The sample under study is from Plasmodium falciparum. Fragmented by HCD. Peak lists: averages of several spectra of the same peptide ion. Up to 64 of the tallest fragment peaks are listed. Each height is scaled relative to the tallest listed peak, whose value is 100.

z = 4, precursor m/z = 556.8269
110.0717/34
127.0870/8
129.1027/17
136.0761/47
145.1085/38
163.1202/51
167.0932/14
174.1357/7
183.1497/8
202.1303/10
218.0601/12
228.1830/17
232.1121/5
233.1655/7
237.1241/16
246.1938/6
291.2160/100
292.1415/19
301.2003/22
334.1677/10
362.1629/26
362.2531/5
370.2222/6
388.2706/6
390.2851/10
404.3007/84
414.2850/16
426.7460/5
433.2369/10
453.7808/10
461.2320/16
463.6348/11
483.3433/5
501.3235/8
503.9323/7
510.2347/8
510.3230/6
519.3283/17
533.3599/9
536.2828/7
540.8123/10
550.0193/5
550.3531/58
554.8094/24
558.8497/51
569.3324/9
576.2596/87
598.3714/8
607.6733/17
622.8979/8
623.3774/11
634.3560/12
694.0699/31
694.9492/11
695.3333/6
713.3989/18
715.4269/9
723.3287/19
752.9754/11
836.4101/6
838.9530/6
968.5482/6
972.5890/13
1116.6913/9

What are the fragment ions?
ion	m/z
y(1)	291.2160
y(2)	404.3007
y(3)	519.3283
y(4)	634.3560
y(5)^2+	453.7808
y(6)^2+	510.3230
y(7)	1116.6913
y(7)^2+	558.8497
y(8)^2+	694.9492
y(8)^3+	463.6348
y(10)^3+	550.3531
b(1)	202.1303
b(2)	362.1629
b(3)	461.2320
b(4)	576.2596
b(5)	723.3287
b(6)	836.4101
b(7)^2+	554.8094
b(11)^3+	569.3324
b(12)^3+	607.6733
y(3)-18	501.3235
a(1)	174.1357
a(2)	334.1677
a(3)	433.2369
a(5)	695.3333
internal-IK(itraq4)P	483.3433
internal-FIK(itraq4)	533.3599
internal-PLK(itraq4)D	598.3714
internal-PLK(itraq4)DD	713.3989
tag ion	145.1085

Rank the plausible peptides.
{"(itraq4)-GC(cam)VDFIK(itraq4)PLK(itraq4)DDIK(itraq4)": "99%"}